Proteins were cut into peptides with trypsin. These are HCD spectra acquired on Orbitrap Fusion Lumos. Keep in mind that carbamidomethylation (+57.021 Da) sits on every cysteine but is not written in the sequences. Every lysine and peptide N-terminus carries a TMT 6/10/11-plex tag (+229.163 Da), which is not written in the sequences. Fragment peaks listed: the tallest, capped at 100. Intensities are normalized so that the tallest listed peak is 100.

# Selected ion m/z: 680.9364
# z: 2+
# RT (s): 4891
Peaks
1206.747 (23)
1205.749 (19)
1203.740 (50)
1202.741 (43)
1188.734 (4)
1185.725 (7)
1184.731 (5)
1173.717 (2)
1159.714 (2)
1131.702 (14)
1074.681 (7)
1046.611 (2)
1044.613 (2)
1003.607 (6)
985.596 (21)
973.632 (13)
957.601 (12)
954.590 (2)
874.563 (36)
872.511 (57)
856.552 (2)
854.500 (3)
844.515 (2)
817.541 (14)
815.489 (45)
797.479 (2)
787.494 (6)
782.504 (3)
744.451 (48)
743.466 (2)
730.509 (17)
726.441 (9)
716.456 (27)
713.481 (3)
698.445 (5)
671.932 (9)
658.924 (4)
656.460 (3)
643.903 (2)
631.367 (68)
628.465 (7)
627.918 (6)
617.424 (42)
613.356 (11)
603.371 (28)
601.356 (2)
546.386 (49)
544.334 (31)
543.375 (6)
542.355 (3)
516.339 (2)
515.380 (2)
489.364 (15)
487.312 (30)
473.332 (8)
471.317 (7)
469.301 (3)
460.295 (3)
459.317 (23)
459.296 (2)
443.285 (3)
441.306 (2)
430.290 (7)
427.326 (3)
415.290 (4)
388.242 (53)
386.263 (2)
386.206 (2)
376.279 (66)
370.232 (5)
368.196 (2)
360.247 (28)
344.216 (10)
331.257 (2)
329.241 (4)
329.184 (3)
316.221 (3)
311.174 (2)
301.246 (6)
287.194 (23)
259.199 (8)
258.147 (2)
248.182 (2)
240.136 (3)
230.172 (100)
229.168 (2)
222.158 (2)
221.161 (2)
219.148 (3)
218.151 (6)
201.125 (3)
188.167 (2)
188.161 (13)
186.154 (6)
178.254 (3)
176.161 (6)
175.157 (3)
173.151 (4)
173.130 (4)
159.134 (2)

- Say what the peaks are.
  y1 at 376.28; y2 at 489.36; y3 at 546.39; y4 at 617.42; y5 at 730.51; y6 at 817.54; y7 at 874.56; y8 at 973.63; y9 at 1074.68; b1 at 287.19; b2 at 388.24; b3 at 487.31; b4 at 544.33; b5 at 631.37; b6 at 744.45; b7 at 815.49; b8 at 872.51; b9 at 985.60; y5-NH3 at 713.48; y7-H2O at 856.55; b2-H2O at 370.23; b3-H2O at 469.30; b5-H2O at 613.36; b6-H2O at 726.44; b7-H2O at 797.48; b8-H2O at 854.50; a1 at 259.20; a2 at 360.25; a3 at 459.32; a4 at 516.34; a5 at 603.37; a6 at 716.46; a7 at 787.49; a8 at 844.52; a9 at 957.60; precursor-H2O++ at 671.93; internal TV-CO at 173.13; internal TV at 201.13; internal TVG-H2O at 240.14; internal TVG at 258.15; internal GSLA at 329.18; intact tag at 230.17

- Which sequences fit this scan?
  GTVGSLAGIK
Probability correct: 99%

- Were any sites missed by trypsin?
  No.

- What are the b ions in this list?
  b1, b2, b3, b4, b5, b6, b7, b8 and b9.

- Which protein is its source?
  Phosphoglucosamine mutase (glmM, Q24NW7), residues 165 to 174.

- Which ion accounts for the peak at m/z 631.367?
  The ion observed at m/z 631.367 is b5. It represents the first 5 residues (GTVGS), charge 1+.